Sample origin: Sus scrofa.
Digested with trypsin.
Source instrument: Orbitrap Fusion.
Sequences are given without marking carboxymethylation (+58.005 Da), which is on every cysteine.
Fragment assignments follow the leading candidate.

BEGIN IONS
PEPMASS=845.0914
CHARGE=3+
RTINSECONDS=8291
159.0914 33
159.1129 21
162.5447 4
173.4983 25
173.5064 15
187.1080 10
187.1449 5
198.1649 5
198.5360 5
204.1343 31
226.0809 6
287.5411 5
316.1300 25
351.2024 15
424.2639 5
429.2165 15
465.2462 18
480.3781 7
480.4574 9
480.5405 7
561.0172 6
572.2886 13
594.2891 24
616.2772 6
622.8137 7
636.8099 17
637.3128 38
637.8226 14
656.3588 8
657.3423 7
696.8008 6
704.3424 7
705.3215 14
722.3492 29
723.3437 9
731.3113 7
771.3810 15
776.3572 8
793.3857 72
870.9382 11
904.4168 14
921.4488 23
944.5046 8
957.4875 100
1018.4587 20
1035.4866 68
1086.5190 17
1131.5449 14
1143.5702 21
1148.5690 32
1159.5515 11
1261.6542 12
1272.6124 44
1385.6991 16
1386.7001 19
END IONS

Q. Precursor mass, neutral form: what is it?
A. 2532.252 Da, i.e. (m/z − 1.00728) × 3.

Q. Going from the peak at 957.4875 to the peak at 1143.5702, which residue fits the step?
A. The spacing comes out at 186.0827. That corresponds to tryptophan (W), residue mass 186.0793.

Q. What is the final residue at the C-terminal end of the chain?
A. It is lysine (K).

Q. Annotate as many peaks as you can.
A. 957.4875 is b9, 793.3857 is y7, 1035.4866 is y9, 1272.6124 is b11, 159.0914 is immonium W, 1148.5690 is y10, 204.1343 is y2, 722.3492 is y6, 316.1300 is internal WE, 594.2891 is y5, 921.4488 is y8, 1143.5702 is b10, 159.1129 is a2, 1018.4587 is y9-NH3, 1386.7001 is b12 iso1, 465.2462 is y4, 636.8099 is b11 2+, 1385.6991 is b12, 429.2165 is internal IWE, 351.2024 is y3, 904.4168 is y8-NH3, 1131.5449 is y10-NH3, 705.3215 is y6-NH3, 572.2886 is b10 2+, 1261.6542 is y11, 870.9382 is b15 2+, 187.1080 is b2, 776.3572 is y7-NH3, 704.3424 is y6-H2O, 622.8137 is y11-NH3 2+

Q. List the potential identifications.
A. SVDGKEDLIWELLNQAQENFGK (prob. 0.99)

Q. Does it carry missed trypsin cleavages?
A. 1; cleavage was missed after K5.

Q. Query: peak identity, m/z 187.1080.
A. m/z 187.1080 is due to b2, that is, the first 2 residues (SV), charge 1+.

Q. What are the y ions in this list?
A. y2, y3, y4, y5, y6, y7, y8, y9, y10 and y11.

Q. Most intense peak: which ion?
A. m/z 957.4875 is labelled b9, which refers to the first 9 residues (SVDGKEDLI), charge 1+.